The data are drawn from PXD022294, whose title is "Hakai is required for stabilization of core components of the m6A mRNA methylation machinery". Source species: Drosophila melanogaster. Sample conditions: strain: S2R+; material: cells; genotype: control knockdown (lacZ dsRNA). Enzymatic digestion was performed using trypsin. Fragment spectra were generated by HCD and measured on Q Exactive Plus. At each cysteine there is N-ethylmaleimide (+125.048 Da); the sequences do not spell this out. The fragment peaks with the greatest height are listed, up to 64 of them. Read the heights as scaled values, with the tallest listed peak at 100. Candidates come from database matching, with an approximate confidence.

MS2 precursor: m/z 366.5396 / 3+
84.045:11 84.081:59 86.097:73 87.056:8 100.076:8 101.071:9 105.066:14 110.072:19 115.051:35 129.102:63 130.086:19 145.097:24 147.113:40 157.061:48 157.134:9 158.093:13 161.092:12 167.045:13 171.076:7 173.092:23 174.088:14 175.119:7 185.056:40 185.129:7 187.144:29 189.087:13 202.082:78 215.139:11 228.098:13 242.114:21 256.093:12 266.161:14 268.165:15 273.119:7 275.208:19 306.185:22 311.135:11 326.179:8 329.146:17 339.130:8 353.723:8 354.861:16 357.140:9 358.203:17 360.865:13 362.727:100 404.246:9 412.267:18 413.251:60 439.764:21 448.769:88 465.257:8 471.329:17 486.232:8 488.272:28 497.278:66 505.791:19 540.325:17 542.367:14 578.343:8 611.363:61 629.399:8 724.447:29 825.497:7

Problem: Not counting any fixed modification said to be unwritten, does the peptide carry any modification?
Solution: The answer is no.

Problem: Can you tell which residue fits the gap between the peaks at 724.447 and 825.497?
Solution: Difference 101.050, in line with threonine (T) (residue mass 101.048).

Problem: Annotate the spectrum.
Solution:
ion	m/z
y1 +K	147.113
y2 +K	275.208
y3 +H	412.267
y4 +Q	540.325
y5 +A	611.363
y5^2+	306.185
y6 +L	724.447
y6^2+	362.727
y7 +T	825.497
y7^2+	413.251
y8^2+ +A	448.769
y9^2+ +N	505.791
b2 +SN	202.082
b3 +A	273.119
y1-H2O	129.102
y1-NH3	130.086
y7-H2O^2+	404.246
y8-H2O^2+	439.764
y9-NH3^2+	497.278
b2-NH3	185.056
b3-NH3	256.093
b4-NH3	357.140
a2	174.088
prec-NH3^3+	360.865
int. AT-CO	145.097
int. LA-CO	157.134
int. AT	173.092
int. LA	185.129
int. TL-CO	187.144
int. TL	215.139
int. HK	266.161
int. AQHK	465.257
immonium Q-NH3	84.045
immonium K-NH3	84.081
immonium L/I	86.097
immonium N	87.056
immonium Q	101.071
immonium H	110.072

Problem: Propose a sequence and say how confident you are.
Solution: SNATLAQHKK
Conf.: very strong, 99%

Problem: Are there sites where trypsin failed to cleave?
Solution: The missed-cleavage count is 1, with no cut after K9.

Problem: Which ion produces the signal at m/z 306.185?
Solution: At m/z 306.185 the ion is y5^2+, which denotes the last 5 residues (AQHKK), charge 2+.

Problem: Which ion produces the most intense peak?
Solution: m/z 362.727, ion y6^2+, the last 6 residues (LAQHKK), charge 2+.

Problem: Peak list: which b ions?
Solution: b2 and b3.